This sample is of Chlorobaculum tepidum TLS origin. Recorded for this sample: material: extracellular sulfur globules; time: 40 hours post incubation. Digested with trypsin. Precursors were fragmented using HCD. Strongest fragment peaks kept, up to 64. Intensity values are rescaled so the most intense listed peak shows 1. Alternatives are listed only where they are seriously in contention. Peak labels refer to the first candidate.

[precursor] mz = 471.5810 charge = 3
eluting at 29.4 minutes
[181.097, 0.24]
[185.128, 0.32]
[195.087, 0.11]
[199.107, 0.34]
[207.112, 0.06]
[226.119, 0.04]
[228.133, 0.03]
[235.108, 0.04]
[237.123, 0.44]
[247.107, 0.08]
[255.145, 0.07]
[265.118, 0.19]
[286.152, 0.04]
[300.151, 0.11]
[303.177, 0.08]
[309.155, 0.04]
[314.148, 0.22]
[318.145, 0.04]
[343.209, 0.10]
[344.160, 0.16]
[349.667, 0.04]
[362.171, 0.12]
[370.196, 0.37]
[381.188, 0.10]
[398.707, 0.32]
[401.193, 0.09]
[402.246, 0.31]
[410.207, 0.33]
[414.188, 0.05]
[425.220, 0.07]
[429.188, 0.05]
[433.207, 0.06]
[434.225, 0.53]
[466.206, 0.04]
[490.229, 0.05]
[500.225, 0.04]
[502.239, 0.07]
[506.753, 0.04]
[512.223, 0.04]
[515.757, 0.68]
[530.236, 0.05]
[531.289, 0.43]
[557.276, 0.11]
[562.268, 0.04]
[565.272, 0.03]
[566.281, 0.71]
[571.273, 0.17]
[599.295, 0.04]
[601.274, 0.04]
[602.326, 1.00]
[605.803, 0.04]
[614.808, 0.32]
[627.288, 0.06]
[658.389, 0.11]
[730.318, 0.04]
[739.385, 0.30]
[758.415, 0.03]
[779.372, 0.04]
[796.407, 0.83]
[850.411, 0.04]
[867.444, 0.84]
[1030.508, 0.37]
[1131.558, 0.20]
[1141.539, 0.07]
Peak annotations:
- internal-PT-H2O, 181.097
- b2, 185.128
- internal-GH, 195.087
- internal-PT, 199.107
- internal-YA-CO, 207.112
- internal-VQ, 228.133
- internal-YA, 235.108
- internal-TY-CO, 237.123
- internal-TY-H2O, 247.107
- internal-TY, 265.118
- y2-NH3, 286.152
- y2, 303.177
- internal-PTY-H2O, 344.160
- internal-PTY, 362.171
- y6(2+), 370.196
- y7(2+), 398.707
- y3, 402.246
- y11(3+), 410.207
- y8-H2O(2+), 425.220
- internal-YAGH, 429.188
- internal-PTYA, 433.207
- y8(2+), 434.225
- internal-PTYAG, 490.229
- y9-H2O(2+), 506.753
- y9(2+), 515.757
- y4, 531.289
- y10-H2O(2+), 557.276
- y10(2+), 566.281
- y5, 602.326
- y11-H2O(2+), 605.803
- y11(2+), 614.808
- internal-PTYAGH, 627.288
- y6, 739.385
- y7-NH3, 779.372
- y7, 796.407
- y8-NH3, 850.411
- y8, 867.444
- y9, 1030.508
- y10, 1131.558
Best hit: ALPTYAGHAEVQR
Confidence in the match: 99%
Close rivals: none
Calculated monoisotopic mass: 1411.7208 Da
Error: +0.3 ppm
Neutral mass: 1411.721 Da
Residues the ladder does not order: A1-L2, Q12-R13